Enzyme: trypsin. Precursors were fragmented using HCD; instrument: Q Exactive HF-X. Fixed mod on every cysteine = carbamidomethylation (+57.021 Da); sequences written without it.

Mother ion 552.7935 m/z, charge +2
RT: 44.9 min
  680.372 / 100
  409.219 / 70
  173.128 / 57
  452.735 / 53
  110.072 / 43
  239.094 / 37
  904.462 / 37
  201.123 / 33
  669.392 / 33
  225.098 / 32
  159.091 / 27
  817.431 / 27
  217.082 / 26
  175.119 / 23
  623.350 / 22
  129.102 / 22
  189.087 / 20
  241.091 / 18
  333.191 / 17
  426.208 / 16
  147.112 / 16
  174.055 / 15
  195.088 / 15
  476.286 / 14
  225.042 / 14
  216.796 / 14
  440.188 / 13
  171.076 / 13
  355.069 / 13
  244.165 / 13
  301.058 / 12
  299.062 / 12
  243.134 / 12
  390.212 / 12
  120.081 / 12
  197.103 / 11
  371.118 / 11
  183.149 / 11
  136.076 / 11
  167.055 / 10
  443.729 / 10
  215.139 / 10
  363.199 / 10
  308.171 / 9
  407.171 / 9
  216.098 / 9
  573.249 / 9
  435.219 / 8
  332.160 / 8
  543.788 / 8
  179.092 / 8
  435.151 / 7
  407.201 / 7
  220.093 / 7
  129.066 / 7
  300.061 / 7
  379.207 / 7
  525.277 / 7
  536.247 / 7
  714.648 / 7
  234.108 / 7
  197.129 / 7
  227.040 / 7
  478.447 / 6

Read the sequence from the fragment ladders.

Taking the precursor at m/z 552.7935 with its charge of 2+, we get a neutral mass of 1103.572 Da.

In the y series, reading runs from the C-terminus and begins at water plus a proton (19.018):
y1 175.119: +156.101 = R
y3 363.199: +188.080 = possibly G + M, or S + T
y4 476.286: +113.087 = L/I
y5 623.350: +147.064 = F
y6 680.372: +57.022 = G
y7 817.431: +137.059 = H
y8 904.462: +87.031 = S
MH+ minus the last y ion: 200.12 = possibly L/I + S, or T + V

That gives [gap 200.12]SHGFL[gap 188.080]R; these steps do not settle the rest. Any L could be I.

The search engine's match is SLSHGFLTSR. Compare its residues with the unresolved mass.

- SL: calculated 200.116, observed 200.12
- TS: calculated 188.080, observed 188.080
The peptide's calculated mass is 1103.572 Da.

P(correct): 0.99
Marked peaks:
ion	m/z
immonium H	110.07
immonium F	120.08
internal TS-18	171.08
a2	173.13
y1	175.12
internal TS	189.09
internal HG	195.09
internal SH-28	197.10
internal LT-18	197.13
b2	201.12
internal LT	215.14
internal SH	225.10
y3	363.20
b4-18	407.20
y7(2+)	409.22
y8-18(2+)	443.73
y8(2+)	452.74
y4	476.29
parent-18(2+)	543.79
y5	623.35
y6	680.37
y7	817.43
y8	904.46